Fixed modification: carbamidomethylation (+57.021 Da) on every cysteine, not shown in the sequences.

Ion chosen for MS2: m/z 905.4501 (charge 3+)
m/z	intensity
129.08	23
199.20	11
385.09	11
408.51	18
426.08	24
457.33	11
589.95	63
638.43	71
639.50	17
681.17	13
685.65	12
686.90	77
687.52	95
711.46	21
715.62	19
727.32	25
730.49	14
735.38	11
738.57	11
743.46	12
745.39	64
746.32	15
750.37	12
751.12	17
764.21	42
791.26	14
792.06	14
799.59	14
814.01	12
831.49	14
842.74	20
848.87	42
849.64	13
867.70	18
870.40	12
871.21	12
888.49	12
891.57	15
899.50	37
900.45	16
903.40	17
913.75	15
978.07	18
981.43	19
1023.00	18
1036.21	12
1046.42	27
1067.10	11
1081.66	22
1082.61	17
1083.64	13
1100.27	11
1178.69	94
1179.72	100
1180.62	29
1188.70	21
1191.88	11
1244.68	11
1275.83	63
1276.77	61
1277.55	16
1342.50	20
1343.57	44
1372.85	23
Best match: CPSVPTTENSDPGPPPPAPTLVINEK
Match probability: 90%
Modifications: only the fixed ones; Chemical formula: C118H188N30O41S; Monoisotopic mass: 2713.3269 Da; Taxon: Homo sapiens
Marked peaks:
457.33 → y8^2
589.95 → y11^2
638.43 → y12^2
686.90 → y13^2
711.46 → b14-H2O^2
715.62 → y14^2 or y6
743.46 → b7
764.21 → y15^2
899.50 → precursor-H2O^3
1081.66 → y10
1082.61 → y10 isotope
1178.69 → y11
1275.83 → y12
1276.77 → y12 isotope
1342.50 → b13
1372.85 → y13

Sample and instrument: The biological material was derived from Homo sapiens. Protease: trypsin. For these measurements the instrument was Orbitrap Eclipse and fragmentation was done by HCD. Fragments were measured at unit resolution, so match them within 0.5 m/z.